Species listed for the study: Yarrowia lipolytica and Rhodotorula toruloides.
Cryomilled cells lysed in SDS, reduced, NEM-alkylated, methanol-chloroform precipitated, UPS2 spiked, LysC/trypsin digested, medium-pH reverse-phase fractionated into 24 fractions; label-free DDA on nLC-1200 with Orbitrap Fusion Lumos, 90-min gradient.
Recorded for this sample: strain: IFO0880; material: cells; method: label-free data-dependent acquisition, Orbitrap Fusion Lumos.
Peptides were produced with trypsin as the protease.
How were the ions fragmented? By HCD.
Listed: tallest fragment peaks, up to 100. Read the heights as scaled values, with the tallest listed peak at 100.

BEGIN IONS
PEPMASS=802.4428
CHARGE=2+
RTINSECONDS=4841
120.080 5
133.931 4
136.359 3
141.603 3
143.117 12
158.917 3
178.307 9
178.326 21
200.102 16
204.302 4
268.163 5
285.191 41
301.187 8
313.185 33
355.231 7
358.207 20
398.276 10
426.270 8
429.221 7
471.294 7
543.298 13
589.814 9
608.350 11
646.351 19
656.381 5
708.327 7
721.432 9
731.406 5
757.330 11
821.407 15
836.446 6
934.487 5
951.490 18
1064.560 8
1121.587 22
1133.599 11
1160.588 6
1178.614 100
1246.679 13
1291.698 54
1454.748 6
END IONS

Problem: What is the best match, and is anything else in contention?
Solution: {"AAGILGGLDDIHIGPGK": "99%"}

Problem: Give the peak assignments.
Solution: y3 (301.187); y4 (358.207); y5 (471.294); y6 (608.350); y7 (721.432); y8 (836.446); y9 (951.490); y10 (1064.560); y11 (1121.587); y12 (1178.614); y12++ (589.814); y13 (1291.698); y13++ (646.351); y15++ (731.406); b3 (200.102); b4 (313.185); b5 (426.270); b12 (1133.599); b13 (1246.679); y12-H2O (1160.588); a4 (285.191); a5 (398.276); internal IGP (268.163); internal AGIL (355.231)

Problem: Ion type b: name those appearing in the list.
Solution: b3, b4, b5, b12 and b13.

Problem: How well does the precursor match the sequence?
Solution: The calculated m/z is 802.4438, so the error is -1.2 ppm.

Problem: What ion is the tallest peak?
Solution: For m/z 1178.614, the assignment is y12: the last 12 residues (GGLDDIHIGPGK), charge 1+.

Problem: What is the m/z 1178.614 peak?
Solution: m/z 1178.614 represents y12, namely the last 12 residues (GGLDDIHIGPGK), charge 1+.